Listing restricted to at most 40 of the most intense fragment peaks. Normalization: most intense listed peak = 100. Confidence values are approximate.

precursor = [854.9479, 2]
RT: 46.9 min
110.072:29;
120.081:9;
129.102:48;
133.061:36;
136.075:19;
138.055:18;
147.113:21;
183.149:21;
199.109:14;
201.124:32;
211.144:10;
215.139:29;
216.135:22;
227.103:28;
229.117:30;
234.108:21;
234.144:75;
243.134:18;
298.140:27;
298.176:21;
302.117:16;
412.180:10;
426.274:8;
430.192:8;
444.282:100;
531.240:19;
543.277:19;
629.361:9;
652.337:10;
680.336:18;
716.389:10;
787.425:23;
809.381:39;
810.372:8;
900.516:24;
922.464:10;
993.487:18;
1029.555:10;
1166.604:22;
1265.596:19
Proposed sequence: DLSNLHEIASGGAPLSK
Confidence: 99%
Modifications: none | Formula: C73H121N21O26 | Calculated monoisotopic mass: 1707.8792 Da | Matched intensity: 80% | Bonds covered: 11 of 16 | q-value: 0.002 | Order taken from the database: D1-L2, S3-N4, G11-A13, P14-L15
Peak annotations:
110.072:29 [H immonium];
120.081:9 [none];
129.102:48 [y1-H2O];
133.061:36 [none];
136.075:19 [none];
138.055:18 [none];
147.113:21 [y1];
183.149:21 [int(PL-CO)];
199.109:14 [none];
201.124:32 [a2];
211.144:10 [int(PL)];
215.139:29 [int(EI-CO)];
216.135:22 [y2-H2O];
227.103:28 [none];
229.117:30 [b2];
234.108:21 [none];
234.144:75 [y2];
243.134:18 [int(EI)];
298.140:27 [b3-H2O];
298.176:21 [int(PLS)];
302.117:16 [none];
412.180:10 [b4-H2O];
426.274:8 [y4-H2O];
430.192:8 [b4];
444.282:100 [y4];
531.240:19 [none];
543.277:19 [b5];
629.361:9 [y7];
652.337:10 [a6];
680.336:18 [b6];
716.389:10 [y8];
787.425:23 [y9];
809.381:39 [b7];
810.372:8 [none];
900.516:24 [y10];
922.464:10 [b8];
993.487:18 [b9];
1029.555:10 [y11];
1166.604:22 [y12];
1265.596:19 [b13]

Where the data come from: Proteolysis: trypsin. Mass spectrometer: Q Exactive. Fragmentation method: HCD.